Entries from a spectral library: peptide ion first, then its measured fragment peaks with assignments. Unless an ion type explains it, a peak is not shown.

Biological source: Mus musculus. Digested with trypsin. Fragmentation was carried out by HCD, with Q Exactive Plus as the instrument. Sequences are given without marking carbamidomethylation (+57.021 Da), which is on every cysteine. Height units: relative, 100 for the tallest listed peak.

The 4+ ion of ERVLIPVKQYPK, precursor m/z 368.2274
picco 102.06: 7 = a1
picco 129.10: 70 = y1-H2O
picco 130.09: 16 = y1-NH3
picco 136.08: 19 = imm Y
picco 147.11: 16 = y1
picco 169.13: 54 = PV-CO internal
picco 197.13: 22 = PV internal
picco 226.16: 9 = y2-H2O
picco 244.17: 32 = y2
picco 268.14: 9 = b2-H2O
picco 286.15: 17 = b2
picco 287.17: 11 = y7^3
picco 357.23: 9 = a3
picco 385.22: 29 = b3
picco 407.23: 14 = y3
picco 420.22: 10 = KQY internal
picco 430.25: 48 = y7^2
picco 470.31: 39 = a4
picco 480.30: 6 = b4-H2O
picco 498.30: 100 = b4
picco 518.26: 6 = y4-NH3
picco 663.38: 30 = y5
picco 762.45: 19 = y6
Probability: 0.99

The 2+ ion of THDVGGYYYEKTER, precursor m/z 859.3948
picco 175.12: 23 = y1
picco 221.10: 13 = b2-H2O
picco 239.11: 100 = b2
picco 253.09: 14 = HD internal
picco 354.14: 74 = b3
picco 533.29: 15 = y4
picco 808.87: 23 = y13^2
picco 1151.53: 16 = y8
picco 1265.58: 79 = y10
picco 1364.64: 24 = y11
picco 1365.64: 25 = y11+i
picco 1479.66: 81 = y12
Probability: 0.99

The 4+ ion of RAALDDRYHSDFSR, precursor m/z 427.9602
picco 120.08: 69 = imm F
picco 136.07: 31 = imm Y
picco 158.09: 24 = y1-NH3
picco 175.12: 66 = y1
picco 262.15: 27 = y2
picco 271.19: 20 = a3
picco 299.18: 27 = b3
picco 391.20: 15 = y3-H2O
picco 399.71: 65 = b7^2
picco 409.22: 83 = y3
picco 524.25: 38 = y4
picco 527.29: 100 = b5
picco 549.77: 23 = b9^2
picco 611.28: 45 = y5
Probability: 0.99

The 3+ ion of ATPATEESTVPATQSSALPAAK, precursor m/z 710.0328
picco 147.11: 18 = y1
picco 155.08: 10 = b2-H2O
picco 169.10: 50 = PA internal
picco 173.09: 17 = b2
picco 199.11: 10 = TP internal
picco 200.14: 12 = y2-H2O
picco 218.15: 15 = y2
picco 230.11: 16 = TQ internal
picco 240.13: 19 = PAA internal
picco 252.13: 29 = b3-H2O
picco 270.14: 35 = b3
picco 386.24: 100 = y4
picco 398.20: 14 = PATQ internal
picco 399.18: 15 = PATE internal
picco 442.23: 10 = b5
picco 528.23: 30 = PATEE internal
picco 562.31: 26 = y12-H2O^2
picco 570.36: 16 = y6
picco 571.32: 34 = y12^2
picco 615.26: 14 = PATEES internal
picco 657.39: 33 = y7
picco 682.30: 12 = b7-H2O
picco 744.42: 51 = y8
picco 855.47: 11 = y9-NH3
picco 973.54: 17 = y10
picco 1044.56: 16 = y11
picco 1141.61: 33 = y12
Probability: 0.99